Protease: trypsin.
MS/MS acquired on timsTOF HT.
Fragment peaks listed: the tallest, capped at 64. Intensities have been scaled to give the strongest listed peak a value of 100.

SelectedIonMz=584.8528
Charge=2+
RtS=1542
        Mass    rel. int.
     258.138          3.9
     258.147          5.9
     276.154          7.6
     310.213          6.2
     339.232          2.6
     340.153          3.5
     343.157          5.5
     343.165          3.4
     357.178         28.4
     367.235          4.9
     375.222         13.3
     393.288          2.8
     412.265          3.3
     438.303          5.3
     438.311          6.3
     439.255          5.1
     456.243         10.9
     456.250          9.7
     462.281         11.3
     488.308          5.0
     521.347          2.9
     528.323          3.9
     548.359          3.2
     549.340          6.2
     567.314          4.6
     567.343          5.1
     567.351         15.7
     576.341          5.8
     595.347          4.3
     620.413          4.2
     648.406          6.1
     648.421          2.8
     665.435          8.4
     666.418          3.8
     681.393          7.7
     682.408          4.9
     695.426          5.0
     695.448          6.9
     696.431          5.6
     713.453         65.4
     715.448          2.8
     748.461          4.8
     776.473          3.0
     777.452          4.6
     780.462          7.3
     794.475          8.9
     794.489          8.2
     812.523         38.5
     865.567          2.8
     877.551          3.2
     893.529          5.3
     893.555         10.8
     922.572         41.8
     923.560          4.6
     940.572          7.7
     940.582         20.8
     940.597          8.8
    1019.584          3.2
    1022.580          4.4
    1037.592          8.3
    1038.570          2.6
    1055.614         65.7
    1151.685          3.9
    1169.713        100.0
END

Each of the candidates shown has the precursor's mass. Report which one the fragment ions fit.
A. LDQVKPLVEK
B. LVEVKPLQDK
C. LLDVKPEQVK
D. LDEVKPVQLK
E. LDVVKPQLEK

Answer: A
Matched b and y ions per candidate: 13 for A, 3 for B, 3 for C, 3 for D and 6 for E.

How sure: very high
Peak labels: {"y2+": 276.154, "y3+": 375.222, "y4+": 488.308, "y6+": 713.453, "y7+": 812.523, "y8+": 940.582, "y9+": 1055.614, "b3+": 357.178, "b4+": 456.243, "b6+": 681.393, "b7+": 794.475, "b8+": 893.555, "b9+": 1022.580, "y2-H2O+": 258.147, "y5-H2O+": 567.351, "y6-H2O+": 695.448, "y6-NH3+": 696.431, "y8-H2O+": 922.572, "y8-NH3+": 923.560, "y8-NH3++": 462.281, "y9-H2O+": 1037.592, "y9-NH3+": 1038.570, "b3-NH3+": 340.153, "b5-NH3+": 567.314, "b7-H2O+": 776.473, "b7-NH3+": 777.452, "precursor-NH3++": 576.341, "int PLV": 310.213, "int VKPL": 438.303, "int PLVE": 439.255}